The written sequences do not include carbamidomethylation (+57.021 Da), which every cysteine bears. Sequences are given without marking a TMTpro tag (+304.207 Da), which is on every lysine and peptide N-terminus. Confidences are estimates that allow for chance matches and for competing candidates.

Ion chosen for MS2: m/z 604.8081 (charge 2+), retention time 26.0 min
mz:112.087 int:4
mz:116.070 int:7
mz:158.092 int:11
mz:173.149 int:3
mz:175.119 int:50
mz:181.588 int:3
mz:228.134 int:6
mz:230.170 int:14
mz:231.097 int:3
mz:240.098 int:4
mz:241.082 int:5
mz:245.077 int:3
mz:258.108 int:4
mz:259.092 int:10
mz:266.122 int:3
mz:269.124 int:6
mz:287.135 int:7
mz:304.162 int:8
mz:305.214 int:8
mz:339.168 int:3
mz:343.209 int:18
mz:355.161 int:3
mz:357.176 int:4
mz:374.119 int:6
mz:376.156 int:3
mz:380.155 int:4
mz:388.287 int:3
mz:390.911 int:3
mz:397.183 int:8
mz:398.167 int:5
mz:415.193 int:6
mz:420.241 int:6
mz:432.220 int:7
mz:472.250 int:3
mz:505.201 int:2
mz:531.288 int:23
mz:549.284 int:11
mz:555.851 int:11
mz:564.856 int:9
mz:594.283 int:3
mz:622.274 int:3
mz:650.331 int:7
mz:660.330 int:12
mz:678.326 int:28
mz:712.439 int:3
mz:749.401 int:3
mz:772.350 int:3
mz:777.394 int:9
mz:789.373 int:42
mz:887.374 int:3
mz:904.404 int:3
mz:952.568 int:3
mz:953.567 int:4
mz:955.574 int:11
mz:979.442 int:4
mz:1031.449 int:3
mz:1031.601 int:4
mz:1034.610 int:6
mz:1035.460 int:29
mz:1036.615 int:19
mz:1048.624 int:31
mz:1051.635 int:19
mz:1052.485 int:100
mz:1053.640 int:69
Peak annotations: y1 +R (175.119); y2 +E (304.162); y3 +Q (432.220); y4 +V (531.288); y5 +E (660.330); y6 +E (789.373); b1 +D (420.241); b2 +E (549.284); b3 +E (678.326); b4 +V (777.394); y1-NH3 (158.092); y2-NH3 (287.135); y3-NH3 (415.193); y6-NH3 (772.350); a3 (650.331); a4 (749.401); internal-EVQ-H2O (339.168); internal-EVQ (357.176); Imm-R-NH3 (112.087); whole tag (305.214)
Sequence: DEEVQER - 0.99
Calculated mass: 1207.6005 Da | Precursor mass error: +0.9 ppm | Share of listed intensity explained: 35% | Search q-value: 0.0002 | Source protein: Decapping and exoribonuclease protein (Dxo, O70348) | Location: 96-102 | Neutral mass: 1207.602 Da

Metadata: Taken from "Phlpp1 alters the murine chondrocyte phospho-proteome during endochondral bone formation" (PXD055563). Source organism: Mus musculus. Experimental condition: material: chondrocytes; extract: total protein (unenriched); fraction: 08. Protease for the digest: trypsin. The measurements were made on Orbitrap Fusion Lumos.